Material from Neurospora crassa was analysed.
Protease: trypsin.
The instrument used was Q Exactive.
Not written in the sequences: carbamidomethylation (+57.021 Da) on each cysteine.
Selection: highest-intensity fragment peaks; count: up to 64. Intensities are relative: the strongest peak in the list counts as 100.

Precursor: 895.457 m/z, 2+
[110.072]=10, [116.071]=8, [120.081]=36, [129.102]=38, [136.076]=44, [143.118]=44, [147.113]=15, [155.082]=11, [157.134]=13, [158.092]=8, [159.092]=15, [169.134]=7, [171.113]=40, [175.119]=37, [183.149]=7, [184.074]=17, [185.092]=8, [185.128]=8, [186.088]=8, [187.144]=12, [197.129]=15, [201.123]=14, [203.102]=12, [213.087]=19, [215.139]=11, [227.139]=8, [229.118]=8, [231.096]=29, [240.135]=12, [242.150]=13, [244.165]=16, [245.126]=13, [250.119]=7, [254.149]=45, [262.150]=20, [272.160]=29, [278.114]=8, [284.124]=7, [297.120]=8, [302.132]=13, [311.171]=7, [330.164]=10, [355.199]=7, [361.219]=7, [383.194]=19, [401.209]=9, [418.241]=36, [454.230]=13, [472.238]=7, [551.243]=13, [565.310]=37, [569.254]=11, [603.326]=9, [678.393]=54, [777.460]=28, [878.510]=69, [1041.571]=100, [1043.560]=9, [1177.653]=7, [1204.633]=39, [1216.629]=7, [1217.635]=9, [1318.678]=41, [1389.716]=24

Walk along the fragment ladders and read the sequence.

The precursor appears at m/z 895.457 with charge 2+; its neutral mass is 1788.899 Da.

Starting from water plus a proton (19.018), the y series reads from the C-terminus:
y1 175.119: +156.101 = R
y2 262.150: +87.031 = S
y3 361.219: +99.069 = V
y4 418.241: +57.022 = G
y5 565.310: +147.069 = F
y6 678.393: +113.083 = L/I
y7 777.460: +99.067 = V
y8 878.510: +101.050 = T
y9 1041.571: +163.061 = Y
y10 1204.633: +163.062 = Y
y11 1318.678: +114.045 = N
y12 1389.716: +71.038 = A
What remains between the final y ion and the whole peptide (MH+)? 400.19 = a gap (residues unknown)

b series, N-terminal end first, starting from the mass of a proton (1.007):
b2 171.113: +170.106 = a gap consistent with A + V, or G + L/I
b3 272.160: +101.047 = T
b5 472.238: +200.078 = a gap consistent with A + E

Across the two ladders, b 272.160 to the complement of y 1389.716: 129.04 = E

Putting the steps together: [170.106 Da]TEANYYTVLFGVSR. This is not a full sequence. Mass does not tell L from I, so L stands for either.

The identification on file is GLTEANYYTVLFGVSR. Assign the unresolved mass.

The gap of 170.106 is GL, calculated 170.106.
The peptide's calculated mass is 1788.905 Da.

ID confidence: 99%
Ions assigned:
* 175.12 = y1
* 262.15 = y2
* 361.22 = y3
* 418.24 = y4
* 565.31 = y5
* 678.39 = y6
* 777.46 = y7
* 878.51 = y8
* 1041.57 = y9
* 1204.63 = y10
* 1318.68 = y11
* 1389.72 = y12
* 171.11 = b2
* 272.16 = b3
* 472.24 = b5
* 158.09 = y1-NH3
* 245.13 = y2-NH3
* 254.15 = b3-H2O
* 383.19 = b4-H2O
* 454.23 = b5-H2O
* 569.25 = b6-NH3
* 143.12 = a2
* 244.17 = a3
* 186.09 = int AN
* 187.14 = int LT-CO
* 197.13 = int LT-H2O
* 201.12 = int TV
* 203.10 = int TE-CO
* 213.09 = int TE-H2O
* 215.14 = int LT
* 231.10 = int TE
* 250.12 = int NY-CO
* 278.11 = int NY
* 284.12 = int TEA-H2O
* 302.13 = int TEA
* 120.08 = imm F
* 136.08 = imm Y